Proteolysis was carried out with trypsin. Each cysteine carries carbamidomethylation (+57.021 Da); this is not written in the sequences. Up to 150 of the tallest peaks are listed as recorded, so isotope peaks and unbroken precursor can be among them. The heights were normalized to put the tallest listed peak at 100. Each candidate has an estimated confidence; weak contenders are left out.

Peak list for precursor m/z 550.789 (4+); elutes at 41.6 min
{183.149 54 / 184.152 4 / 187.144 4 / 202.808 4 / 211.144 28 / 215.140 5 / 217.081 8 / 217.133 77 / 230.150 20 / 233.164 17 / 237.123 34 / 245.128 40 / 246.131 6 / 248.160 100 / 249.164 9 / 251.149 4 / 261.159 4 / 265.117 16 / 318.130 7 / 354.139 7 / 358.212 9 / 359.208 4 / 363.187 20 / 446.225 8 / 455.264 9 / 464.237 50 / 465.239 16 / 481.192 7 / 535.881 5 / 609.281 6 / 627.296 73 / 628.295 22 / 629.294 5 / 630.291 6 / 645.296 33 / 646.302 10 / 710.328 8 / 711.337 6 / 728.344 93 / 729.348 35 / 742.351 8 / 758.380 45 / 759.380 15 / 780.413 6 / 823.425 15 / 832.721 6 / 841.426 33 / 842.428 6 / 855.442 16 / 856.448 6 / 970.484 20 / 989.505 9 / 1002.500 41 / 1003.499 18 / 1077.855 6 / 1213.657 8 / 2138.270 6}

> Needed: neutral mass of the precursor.
From (m/z − 1.00728) × 4 we get 2199.127 Da.

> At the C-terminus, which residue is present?
That is lysine (K).

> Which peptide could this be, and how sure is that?
KYSEHIPFPIFLTYTDTK, 99%

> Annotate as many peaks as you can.
248.160: y2
363.187: y3
464.237: y4
627.296: y5
728.344: y6
841.426: y7
645.296: b5
758.380: b6
855.442: b7
1002.500: b8
230.150: y2-H2O
446.225: y4-H2O
609.281: y5-H2O
710.328: y6-H2O
823.425: y7-H2O
970.484: y8-H2O
183.149: int. IP-CO
187.144: int. LT-CO
211.144: int. IP
215.140: int. LT
217.081: int. SE
217.133: int. PF-CO
233.164: int. IF-CO
237.123: int. TY-CO
245.128: int. PF
251.149: int. HI
261.159: int. IF
265.117: int. TY
318.130: int. TDT
354.139: int. SEH
358.212: int. IPF
455.264: int. IPFP
481.192: int. TYTD
184.152: int. IP-CO isotope
246.131: int. PF isotope
249.164: y2 isotope
465.239: y4 isotope
628.295: y5 isotope
629.294: y5 2nd isotope
646.302: b5 isotope
711.337: y6-H2O isotope
729.348: y6 isotope
759.380: b6 isotope
842.428: y7 isotope
856.448: b7 isotope
1003.499: b8 isotope

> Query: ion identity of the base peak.
m/z 248.160, ion y2, the last 2 residues (TK), charge 1+.